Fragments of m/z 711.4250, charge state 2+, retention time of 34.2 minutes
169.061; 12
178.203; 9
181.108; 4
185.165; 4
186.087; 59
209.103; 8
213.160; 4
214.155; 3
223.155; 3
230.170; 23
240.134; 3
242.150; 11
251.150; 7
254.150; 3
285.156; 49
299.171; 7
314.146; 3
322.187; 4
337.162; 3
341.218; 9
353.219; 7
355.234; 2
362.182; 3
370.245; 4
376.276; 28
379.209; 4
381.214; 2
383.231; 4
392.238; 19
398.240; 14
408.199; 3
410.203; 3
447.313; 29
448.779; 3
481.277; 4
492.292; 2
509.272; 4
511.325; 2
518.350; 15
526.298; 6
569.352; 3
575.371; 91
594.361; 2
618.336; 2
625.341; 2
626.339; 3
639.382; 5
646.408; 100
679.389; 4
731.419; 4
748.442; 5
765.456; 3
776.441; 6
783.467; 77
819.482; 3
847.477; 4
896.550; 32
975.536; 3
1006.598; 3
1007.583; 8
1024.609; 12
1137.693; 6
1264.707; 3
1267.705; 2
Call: GQVLQLHAGAAK(tmt)
Confidence in the match: 99%
Error: +0.1 ppm
Intensity explained: 90%
Cleavages seen: 10 of 11
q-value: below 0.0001
Organism: Mus musculus
Stretches of unproven order: G1-Q2
Fragment annotation:
646.408 → y(5)+
575.371 → y(4)+
783.467 → y(6)+
186.087 → b(2)+
285.156 → b(3)+
896.550 → y(7)+
447.313 → y(2)+
376.276 → y(1)+
230.170 → whole tag
392.238 → y(6)++
518.350 → y(3)+
398.240 → b(4)+
1024.609 → y(8)+
169.061 → b(2)-NH3+
242.150 → int LQ
341.218 → int QVL
209.103 → int HA
1007.583 → y(8)-NH3+
251.150 → int LH
776.441 → b(7)+
1137.693 → y(9)+
526.298 → b(5)+
748.442 → a(7)+
639.382 → b(6)+
509.272 → b(5)-NH3+
847.477 → b(8)+
213.160 → int VL
370.245 → a(4)+
185.165 → int VL-CO
181.108 → int HA-CO
322.187 → int LHA
379.209 → int QLH
569.352 → y(9)++
975.536 → b(10)+
337.162 → int HAGA
214.155 → int LQ-CO
223.155 → int LH-CO
448.779 → y(7)++
819.482 → a(8)+
492.292 → int LQLH
381.214 → b(4)-NH3+
355.234 → int LQL

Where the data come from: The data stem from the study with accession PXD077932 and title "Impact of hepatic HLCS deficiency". The biological material was derived from Mus musculus. The sample: run type: fraction series; material: liver; genotype: Hlcs floxed; time: 24 h fasted; tmt mix: eGFP-injected control and iCre-injected Hlcs liver knockout; fraction: 15. Digestion of the proteins employed trypsin. The mass spectrometer used was Orbitrap Fusion Lumos, with HCD as the fragmentation method.